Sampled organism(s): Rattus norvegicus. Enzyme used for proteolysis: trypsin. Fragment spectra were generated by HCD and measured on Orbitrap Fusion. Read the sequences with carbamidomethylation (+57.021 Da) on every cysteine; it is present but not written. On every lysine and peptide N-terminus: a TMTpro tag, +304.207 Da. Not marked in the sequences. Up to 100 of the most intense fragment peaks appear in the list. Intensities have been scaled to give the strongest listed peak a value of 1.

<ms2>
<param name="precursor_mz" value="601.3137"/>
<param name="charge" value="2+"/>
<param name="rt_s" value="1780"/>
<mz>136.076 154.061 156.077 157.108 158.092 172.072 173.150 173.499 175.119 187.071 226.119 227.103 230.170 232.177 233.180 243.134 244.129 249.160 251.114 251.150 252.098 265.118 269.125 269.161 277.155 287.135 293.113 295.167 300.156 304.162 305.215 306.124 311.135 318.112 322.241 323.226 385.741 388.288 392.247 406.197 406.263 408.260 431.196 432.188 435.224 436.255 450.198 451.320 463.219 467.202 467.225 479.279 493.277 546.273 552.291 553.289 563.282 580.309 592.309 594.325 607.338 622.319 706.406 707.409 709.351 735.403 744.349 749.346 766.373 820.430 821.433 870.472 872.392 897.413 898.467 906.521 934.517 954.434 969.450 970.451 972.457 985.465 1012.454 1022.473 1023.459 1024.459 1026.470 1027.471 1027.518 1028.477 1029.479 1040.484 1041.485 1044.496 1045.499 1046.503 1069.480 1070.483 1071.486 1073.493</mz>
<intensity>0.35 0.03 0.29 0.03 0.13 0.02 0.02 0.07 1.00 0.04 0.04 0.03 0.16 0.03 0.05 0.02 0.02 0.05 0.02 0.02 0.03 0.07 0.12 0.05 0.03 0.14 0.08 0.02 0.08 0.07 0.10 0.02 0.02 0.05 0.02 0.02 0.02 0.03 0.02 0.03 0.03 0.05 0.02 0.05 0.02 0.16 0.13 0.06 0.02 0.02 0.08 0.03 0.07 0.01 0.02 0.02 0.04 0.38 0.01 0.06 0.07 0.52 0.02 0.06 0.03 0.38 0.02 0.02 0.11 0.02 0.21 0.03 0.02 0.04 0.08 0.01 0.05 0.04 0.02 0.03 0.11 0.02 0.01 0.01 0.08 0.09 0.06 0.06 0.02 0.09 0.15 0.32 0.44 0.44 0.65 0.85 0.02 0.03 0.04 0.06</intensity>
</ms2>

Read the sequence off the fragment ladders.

Precursor m/z = 601.3137, charge = 2+, neutral mass = 1200.613 Da.

Here is the y series, read from the C-terminus and starting from water plus a proton (19.018):
y1 175.119: +156.101 = R
y2 304.162: +129.043 = E
y3 467.225: +163.063 = Y
y4 580.309: +113.084 = L/I
y5 709.351: +129.042 = E
y6 766.373: +57.022 = G
From the last y ion to the whole peptide (MH+): 435.25 = M with the terminal +304.21

b series from the N-terminal end, starting value H+ (1.007):
b1 436.255: +435.248 = M with the terminal +304.21
b2 493.277: +57.022 = G
b3 622.319: +129.042 = E
b4 735.403: +113.084 = L/I
b5 898.467: +163.064 = Y
b6 1027.518: +129.051 = E
Last b ion to whole peptide (MH+, less water): 156.09 = R

So the match is MGELYER, and its mass works out to 1200.613 Da. Note that the steps do not separate L from I.

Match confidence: confident, 99%
Peaks accounted for: 175.119 = y1; 622.319 = b3; 735.403 = b4; 580.309 = y4; 136.076 = Imm-Y; 436.255 = b1; 287.135 = y2-NH3; 158.092 = y1-NH3; 450.198 = y3-NH3; 766.373 = y6; 305.215 = cleaved tag; 300.156 = int. GEL; 467.225 = y3; 898.467 = b5; 304.162 = y2; 493.277 = b2; 707.409 = a4; 594.325 = a3; 408.260 = a1; 563.282 = y4-NH3; 870.472 = a5; 157.108 = y1-H2O; 406.197 = int. ELY; 709.351 = y5; 749.346 = y6-NH3; 463.219 = int. GELY; 1027.518 = b6; 592.309 = parent-H2O++